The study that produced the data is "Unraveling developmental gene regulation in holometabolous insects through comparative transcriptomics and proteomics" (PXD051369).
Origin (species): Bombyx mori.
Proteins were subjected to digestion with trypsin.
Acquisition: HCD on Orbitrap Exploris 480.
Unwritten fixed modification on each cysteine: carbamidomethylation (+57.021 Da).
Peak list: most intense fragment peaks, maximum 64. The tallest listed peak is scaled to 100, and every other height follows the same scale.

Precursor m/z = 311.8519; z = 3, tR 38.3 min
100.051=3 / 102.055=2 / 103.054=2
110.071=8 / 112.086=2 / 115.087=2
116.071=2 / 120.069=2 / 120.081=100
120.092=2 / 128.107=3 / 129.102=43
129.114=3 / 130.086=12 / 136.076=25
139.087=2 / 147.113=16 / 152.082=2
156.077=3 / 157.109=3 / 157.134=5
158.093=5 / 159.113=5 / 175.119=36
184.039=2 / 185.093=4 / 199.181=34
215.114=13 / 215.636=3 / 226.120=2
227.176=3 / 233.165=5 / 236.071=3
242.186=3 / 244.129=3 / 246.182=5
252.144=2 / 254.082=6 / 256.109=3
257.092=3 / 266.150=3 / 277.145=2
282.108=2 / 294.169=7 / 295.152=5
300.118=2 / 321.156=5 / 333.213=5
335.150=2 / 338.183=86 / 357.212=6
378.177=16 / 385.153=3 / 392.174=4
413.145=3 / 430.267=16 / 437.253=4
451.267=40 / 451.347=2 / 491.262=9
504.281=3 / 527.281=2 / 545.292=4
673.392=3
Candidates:
  FLKDPSVK (confidence 0.99)
Modifications: none | Formula: C44H72N10O12 | Calculated monoisotopic mass: 932.5331 Da | Mass error: +0.8 ppm | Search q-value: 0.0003
Fragment ions: immonium F = 120.08; y1-H2O = 129.10; y1-NH3 = 130.09; y1 = 147.11; y4++ = 215.64; a2 = 233.17; b4-NH3++ = 244.13; y2 = 246.18; internal DPS-H2O = 282.11; internal DPS = 300.12; y3 = 333.21; internal LKD = 357.21; y4 = 430.27; b4 = 504.28; y5-H2O = 527.28; y5 = 545.29; y6 = 673.39